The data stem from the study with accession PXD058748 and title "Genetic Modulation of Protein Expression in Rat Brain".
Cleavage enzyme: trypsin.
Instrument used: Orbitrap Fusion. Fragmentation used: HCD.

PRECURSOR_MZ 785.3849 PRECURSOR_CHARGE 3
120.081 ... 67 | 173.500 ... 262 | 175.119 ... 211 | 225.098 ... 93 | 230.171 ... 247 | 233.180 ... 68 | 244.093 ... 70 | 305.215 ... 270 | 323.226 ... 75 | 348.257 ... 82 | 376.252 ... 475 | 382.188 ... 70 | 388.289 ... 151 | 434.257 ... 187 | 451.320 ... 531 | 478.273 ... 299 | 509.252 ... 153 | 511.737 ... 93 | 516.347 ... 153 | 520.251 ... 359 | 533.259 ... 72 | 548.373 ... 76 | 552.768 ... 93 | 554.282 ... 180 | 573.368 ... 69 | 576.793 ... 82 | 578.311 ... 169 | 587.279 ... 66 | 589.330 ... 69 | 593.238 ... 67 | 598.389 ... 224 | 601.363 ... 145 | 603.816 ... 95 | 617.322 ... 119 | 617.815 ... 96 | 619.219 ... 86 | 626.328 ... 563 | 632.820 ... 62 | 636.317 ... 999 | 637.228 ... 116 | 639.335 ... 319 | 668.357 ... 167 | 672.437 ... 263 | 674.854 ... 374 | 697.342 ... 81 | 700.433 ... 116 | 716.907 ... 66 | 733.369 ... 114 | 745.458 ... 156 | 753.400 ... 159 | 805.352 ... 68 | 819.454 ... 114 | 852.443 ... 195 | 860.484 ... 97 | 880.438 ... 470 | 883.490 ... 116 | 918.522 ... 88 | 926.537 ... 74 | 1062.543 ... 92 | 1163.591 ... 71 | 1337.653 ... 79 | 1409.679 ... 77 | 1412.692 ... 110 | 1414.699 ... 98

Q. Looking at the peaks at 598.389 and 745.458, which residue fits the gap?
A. They sit 147.069 apart, and that matches phenylalanine (F) (residue mass 147.068).

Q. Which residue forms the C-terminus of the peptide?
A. Lysine [K].

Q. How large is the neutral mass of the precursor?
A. 2353.133 Da, found by subtracting 1.00728 from the m/z and multiplying the difference by 3.

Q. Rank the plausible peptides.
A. [TMTpro]-ESDPFHSSTSDDFFK[TMTpro]
Match confidence: 0.99
Not ruled out: none in contention

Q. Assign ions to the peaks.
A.
451.320	y1
598.389	y2
745.458	y3
860.484	y4
1062.543	y6
1163.591	y7
1337.653	y9
434.257	b1
636.317	b3
733.369	b4
880.438	b5
509.252	b6^2+
552.768	b7^2+
805.352	b12^2+
587.279	b8-18^2+
852.443	a5
382.188	int(PFH)
120.081	immonium F
305.215	tag ion

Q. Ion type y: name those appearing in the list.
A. y1, y2, y3, y4, y6, y7 and y9.

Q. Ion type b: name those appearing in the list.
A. b1, b3, b4, b5, b6, b7 and b12.